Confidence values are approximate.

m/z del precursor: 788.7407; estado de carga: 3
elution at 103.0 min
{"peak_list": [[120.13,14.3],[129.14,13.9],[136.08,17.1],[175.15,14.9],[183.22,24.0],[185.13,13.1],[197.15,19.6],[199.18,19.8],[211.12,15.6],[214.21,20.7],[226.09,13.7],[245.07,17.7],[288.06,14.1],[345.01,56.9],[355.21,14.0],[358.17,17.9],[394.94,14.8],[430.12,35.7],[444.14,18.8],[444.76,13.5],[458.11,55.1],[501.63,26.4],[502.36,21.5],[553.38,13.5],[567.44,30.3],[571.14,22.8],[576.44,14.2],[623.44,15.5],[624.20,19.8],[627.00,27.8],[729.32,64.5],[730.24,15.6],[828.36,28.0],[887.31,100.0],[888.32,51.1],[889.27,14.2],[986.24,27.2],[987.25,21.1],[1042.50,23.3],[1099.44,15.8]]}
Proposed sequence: C(pyrocam)SGGLIDEVPTPITIVPLEENK, probability 0.40; alternatively none of these, probability 0.60
Ion assignments: 729.32 (y6) | 828.36 (y7) | 1042.50 (y9) | 627.00 (y11(2+)) | 288.06 (b3) | 345.01 (b4) | 458.11 (b5) | 571.14 (b6) | 430.12 (a5) | 730.24 (y6 iso1)

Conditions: Origin (species): Salmonella phage SPN3US. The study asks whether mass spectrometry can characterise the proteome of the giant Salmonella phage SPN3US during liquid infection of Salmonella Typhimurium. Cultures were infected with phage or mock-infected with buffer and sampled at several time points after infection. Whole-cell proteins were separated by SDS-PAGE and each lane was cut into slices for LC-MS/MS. Experimental condition: material: cells; medium: M9CA medium with glucose. The proteins underwent trypsin digestion. Analysis was carried out on Orbitrap Fusion Lumos. MS2 resolution: low (0.5 m/z tolerance).